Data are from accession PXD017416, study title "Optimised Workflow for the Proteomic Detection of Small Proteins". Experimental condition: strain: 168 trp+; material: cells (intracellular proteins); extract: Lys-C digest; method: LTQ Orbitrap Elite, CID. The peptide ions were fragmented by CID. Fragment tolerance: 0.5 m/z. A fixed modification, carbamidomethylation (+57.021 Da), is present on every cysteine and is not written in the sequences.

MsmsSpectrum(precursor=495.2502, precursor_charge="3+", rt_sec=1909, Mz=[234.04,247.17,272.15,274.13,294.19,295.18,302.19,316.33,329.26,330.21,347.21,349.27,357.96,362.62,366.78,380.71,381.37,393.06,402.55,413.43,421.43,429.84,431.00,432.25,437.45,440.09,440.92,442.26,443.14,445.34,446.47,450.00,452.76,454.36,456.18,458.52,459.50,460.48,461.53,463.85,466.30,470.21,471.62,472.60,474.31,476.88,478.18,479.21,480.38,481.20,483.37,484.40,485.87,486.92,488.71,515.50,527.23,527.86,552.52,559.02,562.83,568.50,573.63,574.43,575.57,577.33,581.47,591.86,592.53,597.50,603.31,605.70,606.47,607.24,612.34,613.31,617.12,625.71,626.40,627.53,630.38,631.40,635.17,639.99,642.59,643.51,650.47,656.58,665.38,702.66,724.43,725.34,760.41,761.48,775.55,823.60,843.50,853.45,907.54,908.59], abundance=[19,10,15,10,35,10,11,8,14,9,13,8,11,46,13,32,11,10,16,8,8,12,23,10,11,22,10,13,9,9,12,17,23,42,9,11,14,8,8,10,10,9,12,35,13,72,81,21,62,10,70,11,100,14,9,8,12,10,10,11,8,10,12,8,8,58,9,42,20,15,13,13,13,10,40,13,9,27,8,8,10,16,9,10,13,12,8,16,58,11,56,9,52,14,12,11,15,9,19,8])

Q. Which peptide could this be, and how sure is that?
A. FIRDVEFVEDSK (99%)

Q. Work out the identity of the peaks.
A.
234.04,y2
349.27,y3
478.18,y4
577.33,y5
724.43,y6
362.62,y6(2+)
853.45,y7
476.88,y8(2+)
612.34,y10(2+)
631.40,b5
316.33,b5(2+)
760.41,b6
380.71,b6(2+)
907.54,b7
454.36,b7(2+)
568.50,b9(2+)
479.21,y4 M+1
725.34,y6 M+1
761.48,b6 M+1
908.59,b7 M+1

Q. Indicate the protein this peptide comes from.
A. Small ribosomal subunit protein uS8 (rpsH, P12879), residues 45 to 56.